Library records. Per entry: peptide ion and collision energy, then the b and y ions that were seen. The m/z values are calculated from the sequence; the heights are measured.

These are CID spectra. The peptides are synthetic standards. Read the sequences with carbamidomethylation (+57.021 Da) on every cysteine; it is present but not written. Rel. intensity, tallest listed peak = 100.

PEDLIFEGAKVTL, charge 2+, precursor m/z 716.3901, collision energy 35
227.103	7	b2
233.150	10	y2
332.218	3	y3
342.130	46	b3
359.211	1	y7++
455.214	40	b4
460.313	15	y4
489.287	4	y9++
531.350	6	y5
550.785	8	b10++
568.298	55	b5
588.372	38	y6
600.319	28	b11++
603.342	2	y11++
650.843	58	b12++
667.864	1	y12++
844.409	34	b7
864.483	100	y8
901.430	5	b8
972.467	29	b9
977.567	31	y9
1090.651	9	y10
1100.562	31	b10
1199.631	50	b11
1205.678	14	y11
1300.678	5	b12
1334.720	2	y12

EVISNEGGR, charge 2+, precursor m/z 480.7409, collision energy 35
229.118	18	b2
232.140	4	y2
289.162	32	y3
310.143	3	y6++
342.202	8	b3
366.685	64	y7++
418.204	23	y4
429.234	3	b4
532.247	26	y5
619.279	100	y6
672.320	1	b6
732.363	38	y7

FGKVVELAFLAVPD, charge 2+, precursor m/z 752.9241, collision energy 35
231.098	24	y2
330.166	3	y3
333.192	1	b3
432.261	3	b4
514.287	1	y5
531.329	12	b5
552.826	3	b10++
588.345	12	b11++
637.879	4	b12++
660.372	4	b6
661.356	7	y6
679.390	10	y13++
732.393	3	y7
773.456	7	b7
844.493	14	b8
845.477	6	y8
974.519	6	y9
991.561	7	b9
1104.645	6	b10
1175.682	12	b11
1274.751	100	b12

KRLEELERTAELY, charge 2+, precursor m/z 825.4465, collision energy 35
285.203	2	b2
295.165	2	y2
385.232	2	b6++
398.287	6	b3
424.208	3	y3
449.753	2	b7++
495.245	3	y4
497.764	9	y8++
527.330	18	b4
527.804	6	b8++
562.285	2	y9++
578.328	6	b9++
596.293	4	y5
613.846	14	b10++
626.806	16	y10++
656.373	18	b5
678.367	58	b11++
683.348	6	y11++
734.910	100	b12++
752.394	28	y6
761.399	34	y12++
769.457	11	b6
881.436	6	y7
898.499	17	b7
994.520	19	y8
1054.600	4	b8
1123.563	22	y9
1226.685	2	b10
1252.606	15	y10
1365.690	18	y11
1521.791	3	y12

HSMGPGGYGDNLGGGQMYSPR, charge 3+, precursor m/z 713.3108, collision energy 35
272.172	12	y2
359.204	45	y3
391.187	1	y6++
413.160	1	b4
448.208	3	y8++
476.719	8	y9++
522.267	23	y4
533.261	5	y10++
537.209	4	b11++
567.234	3	b6
590.282	3	y11++
593.751	69	b12++
622.262	18	b13++
624.256	5	b7
647.796	2	y12++
650.772	5	b14++
653.308	16	y5
676.307	5	y13++
679.283	8	b15++
743.312	18	b16++
757.838	2	y14++
781.366	6	y6
786.349	3	y15++
787.319	5	b8
808.833	36	b17++
838.388	8	y7
844.341	2	b9
863.386	2	y17++
890.364	100	b18++
891.897	28	y18++
895.409	14	y8
933.880	40	b19++
952.431	43	y9
959.368	2	b10
1065.515	3	y10
1073.411	4	b11
1186.495	7	b12
1243.516	2	b13

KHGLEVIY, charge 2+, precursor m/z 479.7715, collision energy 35
182.081	28	y1
266.161	4	b2
295.165	14	y2
323.183	1	b3
332.692	7	b6++
389.235	100	b7++
394.234	1	y3
436.267	4	b4
523.276	2	y4
565.309	7	b5
664.378	34	b6
693.382	1	y6
777.462	63	b7

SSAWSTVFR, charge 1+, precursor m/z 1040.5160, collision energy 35
322.187	30	y2
421.256	48	y3
432.188	94	b4
519.220	23	b5
522.303	81	y4
609.336	66	y5
620.267	33	b6
719.336	56	b7
795.415	88	y6
866.404	100	b8
953.484	25	y8

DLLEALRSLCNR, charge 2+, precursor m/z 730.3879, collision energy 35
229.118	5	b2
289.162	2	y2
342.202	4	b3
403.208	2	y6++
449.193	6	y3
459.751	1	y7++
471.245	6	b4
495.269	38	y8++
506.295	2	b9++
542.282	5	b5
559.790	3	y9++
562.277	7	y4
586.311	3	b10++
616.332	27	y10++
643.332	2	b11++
649.309	27	y5
655.366	5	b6
672.874	100	y11++
805.410	2	y6
811.467	9	b7
898.499	4	b8
918.494	2	y7
1011.583	7	b9
1171.614	6	b10
1285.657	8	b11

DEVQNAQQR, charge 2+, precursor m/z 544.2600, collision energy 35
175.119	41	y1
245.077	67	b2
303.178	35	y2
344.145	46	b3
372.691	11	y6++
422.225	41	y7++
431.236	67	y3
472.204	37	b4
486.746	9	y8++
502.273	47	y4
586.247	8	b5
616.316	100	y5
657.284	20	b6
744.375	75	y6
785.342	11	b7
843.443	20	y7
913.401	68	b8

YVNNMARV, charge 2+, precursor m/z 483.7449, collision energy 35
263.139	27	b2
274.187	10	y2
345.224	24	y3
352.679	4	y6++
377.182	7	b3
402.213	5	y7++
425.205	38	b7++
476.265	9	y4
491.225	2	b4
590.308	13	y5
622.265	8	b5
693.302	2	b6
704.351	100	y6
803.419	3	y7
849.404	2	b7

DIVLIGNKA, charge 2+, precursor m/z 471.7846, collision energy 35
218.150	3	y2
229.118	51	b2
328.187	55	b3
332.193	7	y3
357.729	9	y7++
389.214	89	y4
414.271	4	y8++
427.261	67	b8++
441.271	61	b4
502.298	59	y5
554.355	100	b5
611.376	8	b6
615.382	66	y6
714.451	73	y7
725.419	9	b7
853.514	25	b8

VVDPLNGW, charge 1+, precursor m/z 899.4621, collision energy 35
376.162	4	y3
489.246	1	y4
524.308	10	b5
586.298	100	y5
638.351	35	b6
695.372	36	b7
701.325	53	y6